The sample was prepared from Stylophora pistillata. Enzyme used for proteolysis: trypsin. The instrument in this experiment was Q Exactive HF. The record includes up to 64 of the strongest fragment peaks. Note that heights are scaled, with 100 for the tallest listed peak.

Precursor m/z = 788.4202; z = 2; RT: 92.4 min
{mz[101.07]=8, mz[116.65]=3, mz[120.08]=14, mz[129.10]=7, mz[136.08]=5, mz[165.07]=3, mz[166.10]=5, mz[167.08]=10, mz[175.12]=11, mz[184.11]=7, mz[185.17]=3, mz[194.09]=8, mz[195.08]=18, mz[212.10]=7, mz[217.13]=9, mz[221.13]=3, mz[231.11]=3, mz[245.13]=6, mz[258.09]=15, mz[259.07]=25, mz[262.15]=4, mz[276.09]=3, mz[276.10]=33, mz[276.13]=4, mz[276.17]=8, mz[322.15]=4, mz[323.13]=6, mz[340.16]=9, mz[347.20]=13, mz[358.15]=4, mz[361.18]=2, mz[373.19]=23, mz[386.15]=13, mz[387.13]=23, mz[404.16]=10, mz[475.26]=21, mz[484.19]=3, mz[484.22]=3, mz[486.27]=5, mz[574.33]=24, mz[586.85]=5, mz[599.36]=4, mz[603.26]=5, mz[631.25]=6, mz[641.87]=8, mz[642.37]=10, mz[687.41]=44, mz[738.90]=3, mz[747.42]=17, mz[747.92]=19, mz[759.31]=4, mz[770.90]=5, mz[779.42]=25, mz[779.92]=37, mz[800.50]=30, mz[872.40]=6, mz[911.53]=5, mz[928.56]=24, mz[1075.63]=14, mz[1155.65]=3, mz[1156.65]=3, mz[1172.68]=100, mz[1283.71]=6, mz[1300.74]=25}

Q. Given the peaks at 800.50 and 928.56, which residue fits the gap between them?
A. Gap of 128.06 observed, consistent with residue mass 128.06 for glutamine (Q).

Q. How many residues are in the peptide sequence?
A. 13 residues in total.

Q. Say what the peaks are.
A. y1 +R = 175.12, y2 +T = 276.17, y3 +A = 347.20, y4 +Q = 475.26, y5 +V = 574.33, y6 +L = 687.41, y7 +I = 800.50, y8 +Q = 928.56, y9 +F = 1075.63, y10 +P = 1172.68, y10++ = 586.85, y11 +Q = 1300.74, b2 +QM(ox) = 276.10, b3 +Q = 404.16, y8-NH3 = 911.53, y10-NH3 = 1155.65, y11-NH3 = 1283.71, y11-H2O++ = 641.87, b2-CH4SO = 212.10, b2-H2O = 258.09, b2-NH3 = 259.07, b3-CH4SO = 340.16, b3-H2O = 386.15, b3-NH3 = 387.13, b4-NH3 = 484.19, b5-NH3 = 631.25, b6-NH3 = 759.31, b7-NH3 = 872.40, a1 = 101.07, prec-H2O++ = 779.42, internal PF-CO = 217.13, internal PF = 245.13, internal FQ = 276.13, internal QPF = 373.19, internal PFQI = 486.27, internal PFQIL = 599.36, imm. F = 120.08, y11-H2O++ isotope = 642.37, prec-H2O++ isotope = 779.92, y10-NH3 isotope = 1156.65

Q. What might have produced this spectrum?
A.
1) QM(ox)QPFQILVQATR 0.99

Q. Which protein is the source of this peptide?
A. MAM and LDL-receptor class A domain-containing protein 1 (MALRD1, A0A2B4S394), residues 7215 to 7227.